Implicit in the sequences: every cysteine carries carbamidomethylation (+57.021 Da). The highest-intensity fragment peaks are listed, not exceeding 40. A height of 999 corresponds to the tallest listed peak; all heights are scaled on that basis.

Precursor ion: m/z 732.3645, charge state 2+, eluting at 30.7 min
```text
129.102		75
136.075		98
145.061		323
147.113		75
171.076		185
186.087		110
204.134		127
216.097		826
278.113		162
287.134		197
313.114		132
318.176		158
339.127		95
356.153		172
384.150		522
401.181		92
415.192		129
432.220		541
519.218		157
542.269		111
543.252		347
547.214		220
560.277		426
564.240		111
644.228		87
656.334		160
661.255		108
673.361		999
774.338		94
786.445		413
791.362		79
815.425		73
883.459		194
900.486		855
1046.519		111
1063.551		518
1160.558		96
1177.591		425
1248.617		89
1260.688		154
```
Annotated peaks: 147.113 (y1) | 204.134 (y2) | 318.176 (y3) | 432.220 (y4) | 560.277 (y5) | 673.361 (y6) | 786.445 (y7) | 900.486 (y8) | 1063.551 (y9) | 1177.591 (y10) | 145.061 (b2) | 216.097 (b3) | 287.134 (b4) | 401.181 (b5) | 564.240 (b6) | 791.362 (b8) | 129.102 (y1-H2O) | 415.192 (y4-NH3) | 543.252 (y5-NH3) | 656.334 (y6-NH3) | 883.459 (y8-NH3) | 1046.519 (y9-NH3) | 1160.558 (y10-NH3) | 384.150 (b5-NH3) | 547.214 (b6-NH3) | 661.255 (b7-NH3) | 774.338 (b8-NH3) | 186.087 (int. AN) | 278.113 (int. NY) | 136.075 (imm. Y)
What it could be:
1. SGAANYNILQNNGK (prob. 99%)
Mods: none; Error: -1.4 ppm; Bond coverage: 12 of 13; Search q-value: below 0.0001; From protein: Adenosine 5'-monophosphoramidase HNT1 (SMACR_05912, A0A8S9A0D2); Residues: 88-101; Observed mass: 1462.714 Da

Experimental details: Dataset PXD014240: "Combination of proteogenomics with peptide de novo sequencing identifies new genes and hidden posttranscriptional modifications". The material is from Sordaria macrospora. Sample conditions: strain: R19027 (wild type); genotype: wild type; genome: PRJNA391581; material: mycelium; time: 7 days; medium: BMM liquid medium; method: trypsin digestion, pH 8. Digestion: trypsin.